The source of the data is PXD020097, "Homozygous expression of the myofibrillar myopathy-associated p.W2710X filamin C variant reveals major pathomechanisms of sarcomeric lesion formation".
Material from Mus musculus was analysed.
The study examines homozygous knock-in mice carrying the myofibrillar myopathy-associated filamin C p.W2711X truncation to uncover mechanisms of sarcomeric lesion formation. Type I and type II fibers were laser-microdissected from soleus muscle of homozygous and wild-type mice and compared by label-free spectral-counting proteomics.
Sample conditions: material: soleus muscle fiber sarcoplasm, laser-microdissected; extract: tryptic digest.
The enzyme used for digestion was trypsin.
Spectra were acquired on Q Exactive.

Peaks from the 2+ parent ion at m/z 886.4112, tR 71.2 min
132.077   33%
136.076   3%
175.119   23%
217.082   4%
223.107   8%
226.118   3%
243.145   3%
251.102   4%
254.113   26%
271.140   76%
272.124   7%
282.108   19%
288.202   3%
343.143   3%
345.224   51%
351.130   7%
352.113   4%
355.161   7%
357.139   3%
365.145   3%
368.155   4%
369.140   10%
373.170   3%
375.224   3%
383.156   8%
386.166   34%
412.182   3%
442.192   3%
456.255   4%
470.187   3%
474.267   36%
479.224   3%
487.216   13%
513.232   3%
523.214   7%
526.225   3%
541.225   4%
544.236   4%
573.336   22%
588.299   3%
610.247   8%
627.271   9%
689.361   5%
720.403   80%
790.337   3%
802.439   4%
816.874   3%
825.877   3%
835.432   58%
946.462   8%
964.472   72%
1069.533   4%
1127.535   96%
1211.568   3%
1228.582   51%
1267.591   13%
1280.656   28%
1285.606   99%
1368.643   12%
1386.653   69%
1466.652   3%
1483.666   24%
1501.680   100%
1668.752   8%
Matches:
1. NK[Formyl]DTGTYEDFVEGLR | 0.85
2. none of these | 0.15
Theoretical neutral mass: 1770.8061 Da | Share of listed intensity explained: 84% | Source protein: Myosin light chain 3 (Myl3, P09542) | Location: 133-147 | Protein's organism: Mus musculus | Observed mass: 1770.808 Da
Peaks accounted for:
132.077   33% = unassigned
136.076   3% = Y immonium
175.119   23% = y1
217.082   4% = int(DT)
223.107   8% = unassigned
226.118   3% = unassigned
243.145   3% = a2
251.102   4% = unassigned
254.113   26% = b2-NH3
271.140   76% = b2
272.124   7% = int(K[Formyl]D)
282.108   19% = unassigned
288.202   3% = y2
343.143   3% = unassigned
345.224   51% = y3
351.130   7% = unassigned
352.113   4% = unassigned
355.161   7% = int(K[Formyl]DT-H2O)
357.139   3% = unassigned
365.145   3% = unassigned
368.155   4% = b3-H2O
369.140   10% = b3-NH3
373.170   3% = int(K[Formyl]DT)
375.224   3% = unassigned
383.156   8% = unassigned
386.166   34% = b3
412.182   3% = unassigned
442.192   3% = unassigned
456.255   4% = y4-H2O
470.187   3% = b4-NH3
474.267   36% = y4
479.224   3% = unassigned
487.216   13% = b4
513.232   3% = unassigned
523.214   7% = unassigned
526.225   3% = b5-H2O
541.225   4% = unassigned
544.236   4% = b5
573.336   22% = y5
588.299   3% = unassigned
610.247   8% = unassigned
627.271   9% = b6-H2O
689.361   5% = unassigned
720.403   80% = y6
790.337   3% = b7-H2O
802.439   4% = unassigned
816.874   3% = unassigned
825.877   3% = unassigned
835.432   58% = y7
946.462   8% = y8-H2O
964.472   72% = y8
1069.533   4% = unassigned
1127.535   96% = y9
1211.568   3% = unassigned
1228.582   51% = y10
1267.591   13% = y11-H2O
1280.656   28% = unassigned
1285.606   99% = y11
1368.643   12% = y12-H2O
1386.653   69% = y12
1466.652   3% = unassigned
1483.666   24% = y13-H2O
1501.680   100% = y13
1668.752   8% = unassigned